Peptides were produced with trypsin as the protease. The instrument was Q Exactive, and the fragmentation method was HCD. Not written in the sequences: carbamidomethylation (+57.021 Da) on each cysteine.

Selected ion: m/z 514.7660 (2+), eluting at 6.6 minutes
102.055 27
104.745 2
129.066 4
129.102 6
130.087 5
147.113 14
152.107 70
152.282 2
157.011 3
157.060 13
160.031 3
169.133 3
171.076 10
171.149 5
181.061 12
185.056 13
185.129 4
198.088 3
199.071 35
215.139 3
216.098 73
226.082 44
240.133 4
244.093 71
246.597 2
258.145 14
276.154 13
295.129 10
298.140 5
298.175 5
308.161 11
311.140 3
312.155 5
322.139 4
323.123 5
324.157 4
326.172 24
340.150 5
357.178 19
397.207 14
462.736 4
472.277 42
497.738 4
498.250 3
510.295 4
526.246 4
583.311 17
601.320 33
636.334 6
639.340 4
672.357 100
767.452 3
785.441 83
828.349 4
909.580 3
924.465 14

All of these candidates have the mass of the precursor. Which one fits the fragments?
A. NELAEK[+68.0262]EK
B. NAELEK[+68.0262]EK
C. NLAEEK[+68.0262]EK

Choice A, NELAEK[+68.0262]EK. The b and y ions that match come to 8 for A, 4 for B and 4 for C.

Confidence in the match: 99%
Fragment annotation: imm E (102.06), y1-H2O (129.10), y1-NH3 (130.09), y1 (147.11), int(LA) (185.13), a2 (216.10), b2-H2O (226.08), b2 (244.09), y2-H2O (258.15), y2 (276.15), int(EK[+68.0262]-CO) (298.18), int(EK[+68.0262]-H2O) (308.16), int(EK[+68.0262]) (326.17), b3-NH3 (340.15), b3 (357.18), int(AEK[+68.0262]) (397.21), y3 (472.28), int(LAEK[+68.0262]) (510.30), y4-H2O (583.31), y4 (601.32), y5 (672.36), y6 (785.44)